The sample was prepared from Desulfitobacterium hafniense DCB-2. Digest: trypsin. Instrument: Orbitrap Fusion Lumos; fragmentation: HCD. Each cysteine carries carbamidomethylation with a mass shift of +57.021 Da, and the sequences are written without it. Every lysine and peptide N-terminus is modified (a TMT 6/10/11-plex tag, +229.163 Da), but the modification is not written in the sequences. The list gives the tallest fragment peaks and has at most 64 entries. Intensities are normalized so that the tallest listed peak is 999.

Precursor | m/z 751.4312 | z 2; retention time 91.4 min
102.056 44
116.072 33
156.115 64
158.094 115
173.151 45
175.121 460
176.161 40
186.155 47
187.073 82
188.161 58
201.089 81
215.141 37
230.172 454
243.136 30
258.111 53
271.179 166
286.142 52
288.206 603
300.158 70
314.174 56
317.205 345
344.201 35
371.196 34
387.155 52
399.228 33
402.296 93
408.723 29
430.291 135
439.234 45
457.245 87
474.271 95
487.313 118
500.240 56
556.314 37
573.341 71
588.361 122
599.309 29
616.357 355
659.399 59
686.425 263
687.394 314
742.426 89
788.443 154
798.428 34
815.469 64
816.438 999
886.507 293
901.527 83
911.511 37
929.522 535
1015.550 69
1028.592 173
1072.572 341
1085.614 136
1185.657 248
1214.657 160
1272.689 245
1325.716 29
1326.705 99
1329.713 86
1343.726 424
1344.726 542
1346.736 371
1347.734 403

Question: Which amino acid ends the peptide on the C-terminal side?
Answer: Arginine, written R.

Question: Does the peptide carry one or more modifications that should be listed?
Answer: The answer is no.

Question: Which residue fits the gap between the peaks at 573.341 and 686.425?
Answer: Difference 113.084, in line with leucine or isoleucine (L/I) (residue mass 113.084).

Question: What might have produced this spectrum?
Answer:
- SLGEAELVGELR	high

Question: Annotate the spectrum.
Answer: 816.438: b6 | 288.206: y2 | 929.522: b7 | 175.121: y1 | 230.172: intact tag | 616.357: b4 | 317.205: b1 | 1072.572: y10 | 687.394: b5 | 886.507: y8 | 686.425: y6 | 1185.657: y11 | 1028.592: b8 | 271.179: y2-NH3 | 1214.657: b10 | 788.443: a6 | 1085.614: b9 | 430.291: b2 | 588.361: a4 | 487.313: b3 | 158.094: y1-NH3 | 474.271: y4 | 402.296: a2 | 742.426: prec-H2O^2+ | 457.245: y4-NH3 | 901.527: a7 | 187.073: internal GE | 201.089: internal EA | 573.341: y5 | 300.158: internal LGE | 1015.550: y9 | 815.469: y7 | 659.399: a5 | 314.174: internal AEL | 258.111: internal GEA | 286.142: internal VGE | 387.155: internal GEAE | 102.056: immonium E | 911.511: b7-H2O | 556.314: y5-NH3 | 215.141: internal EL-CO | 798.428: b6-H2O | 371.196: internal LGEA | 399.228: internal ELVG | 243.136: internal EL

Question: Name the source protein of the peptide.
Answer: Fatty acid biosynthesis transcriptional regulator (Dhaf_3822, B8FRS8), residues 68 to 79.

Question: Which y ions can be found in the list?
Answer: y1, y2, y4, y5, y6, y7, y8, y9, y10 and y11.

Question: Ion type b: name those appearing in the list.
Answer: b1, b2, b3, b4, b5, b6, b7, b8, b9 and b10.